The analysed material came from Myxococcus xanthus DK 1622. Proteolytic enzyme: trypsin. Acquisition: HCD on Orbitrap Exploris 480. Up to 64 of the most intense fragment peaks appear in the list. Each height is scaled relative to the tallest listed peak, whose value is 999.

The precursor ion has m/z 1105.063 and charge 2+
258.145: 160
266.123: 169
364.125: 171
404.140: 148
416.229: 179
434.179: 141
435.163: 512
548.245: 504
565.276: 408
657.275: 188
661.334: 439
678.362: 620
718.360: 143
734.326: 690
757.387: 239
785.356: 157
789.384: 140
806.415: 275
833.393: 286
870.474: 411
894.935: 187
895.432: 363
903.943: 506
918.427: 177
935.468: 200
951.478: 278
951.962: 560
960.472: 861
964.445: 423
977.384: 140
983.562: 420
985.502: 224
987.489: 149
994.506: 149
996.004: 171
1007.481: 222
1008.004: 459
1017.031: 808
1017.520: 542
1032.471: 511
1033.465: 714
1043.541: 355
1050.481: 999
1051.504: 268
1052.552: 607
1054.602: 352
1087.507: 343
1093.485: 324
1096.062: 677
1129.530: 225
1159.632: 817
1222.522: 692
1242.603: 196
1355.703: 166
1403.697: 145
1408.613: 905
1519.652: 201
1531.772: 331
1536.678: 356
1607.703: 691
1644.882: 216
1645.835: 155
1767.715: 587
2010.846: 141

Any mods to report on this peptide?
None.

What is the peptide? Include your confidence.
QHDALLGAEDPKLSEMALLAS - very strong, 99%

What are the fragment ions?
b(2) 266.12, b(3)-NH3 364.13, b(4)-H2O 434.18, b(4)-NH3 435.16, b(5)-NH3 548.25, b(5) 565.28, b(6)-NH3 661.33, b(6) 678.36, b(7)-NH3 718.36, y(15)-H2O++ 757.39, b(8)-NH3 789.38, b(8) 806.42, y(17)-H2O++ 870.47, b(17)-H2O++ 894.94, b(17)-NH3++ 895.43, b(17)++ 903.94, b(9)-NH3 918.43, b(9) 935.47, b(18)-H2O++ 951.48, b(18)-NH3++ 951.96, b(18)++ 960.47, b(19)-H2O++ 1008.00, b(19)++ 1017.03, b(10)-H2O 1032.47, b(10)-NH3 1033.47, b(20)-H2O++ 1043.54, b(10) 1050.48, b(20)++ 1052.55, prec-H2O++ 1096.06, b(11)-H2O 1129.53, y(11) 1159.63, y(13) 1403.70, y(15) 1531.77, y(16) 1644.88

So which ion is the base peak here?
At m/z 1050.481 the ion is b(10), which denotes the first 10 residues (QHDALLGAED), charge 1+.

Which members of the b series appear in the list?
b2, b5, b6, b8, b9, b10, b17, b18, b19 and b20.

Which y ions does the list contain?
y11, y13, y15 and y16.

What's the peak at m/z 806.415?
The peak at m/z 806.415 belongs to b(8), i.e. the first 8 residues (QHDALLGA), charge 1+.